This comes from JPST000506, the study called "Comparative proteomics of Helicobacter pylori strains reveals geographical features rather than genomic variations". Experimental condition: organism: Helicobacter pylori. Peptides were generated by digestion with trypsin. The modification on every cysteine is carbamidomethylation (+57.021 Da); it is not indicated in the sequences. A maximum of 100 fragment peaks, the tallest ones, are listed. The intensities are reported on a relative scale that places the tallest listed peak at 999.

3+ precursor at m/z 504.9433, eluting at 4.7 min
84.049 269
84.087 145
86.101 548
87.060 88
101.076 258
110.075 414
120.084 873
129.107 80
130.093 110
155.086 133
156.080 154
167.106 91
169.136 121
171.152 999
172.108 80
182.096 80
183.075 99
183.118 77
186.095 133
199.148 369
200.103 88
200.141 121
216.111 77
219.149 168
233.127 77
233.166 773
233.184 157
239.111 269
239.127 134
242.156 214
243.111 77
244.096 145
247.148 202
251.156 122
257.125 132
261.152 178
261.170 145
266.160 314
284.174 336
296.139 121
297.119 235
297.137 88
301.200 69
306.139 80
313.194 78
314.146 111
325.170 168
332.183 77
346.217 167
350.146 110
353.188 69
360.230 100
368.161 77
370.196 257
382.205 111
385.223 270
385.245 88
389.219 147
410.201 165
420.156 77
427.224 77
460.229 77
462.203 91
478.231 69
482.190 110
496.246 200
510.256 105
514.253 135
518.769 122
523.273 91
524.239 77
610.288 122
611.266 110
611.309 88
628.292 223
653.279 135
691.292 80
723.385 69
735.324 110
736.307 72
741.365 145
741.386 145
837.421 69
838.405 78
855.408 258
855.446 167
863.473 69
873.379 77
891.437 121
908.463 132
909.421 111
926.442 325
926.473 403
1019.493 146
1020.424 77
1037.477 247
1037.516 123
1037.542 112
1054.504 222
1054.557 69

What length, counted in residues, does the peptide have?
A total of 13 residues.

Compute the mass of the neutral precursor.
The value is 1511.808 Da, the product of (m/z − 1.00728) and 3.

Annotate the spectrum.
284.174: y2 +HK
385.223: y3 +T
514.253: y4 +E
628.292: y5 +N
741.386: y6 +L
855.446: y7 +N
926.473: y8 +A
1054.504: y9 +Q
199.148: b2 +VV
346.217: b3 +F
266.160: y2-H2O
496.246: y4-H2O
610.288: y5-H2O
611.266: y5-NH3
306.139: y5-NH3^2
723.385: y6-H2O
837.421: y7-H2O
838.405: y7-NH3
908.463: y8-H2O
909.421: y8-NH3
1037.516: y9-NH3
518.769: y9-H2O^2
171.152: a2
313.194: internal-IQA
314.146: internal-QAN
350.146: internal-ETH-H2O
360.230: internal-VFI
368.161: internal-ETH
389.219: internal-FIQ
110.075: immonium H
120.084: immonium F

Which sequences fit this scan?
* VVFIQANLNETHK, 99%

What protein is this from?
UDP-glucose 4-epimerase (galE, A0A2A6XBT6, Helicobacter pylori), residues 53 to 65; number of other genes with the same peptide: 2.

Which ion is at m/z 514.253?
The signal at m/z 514.253 is annotated y4: the last 4 residues (ETHK), charge 1+.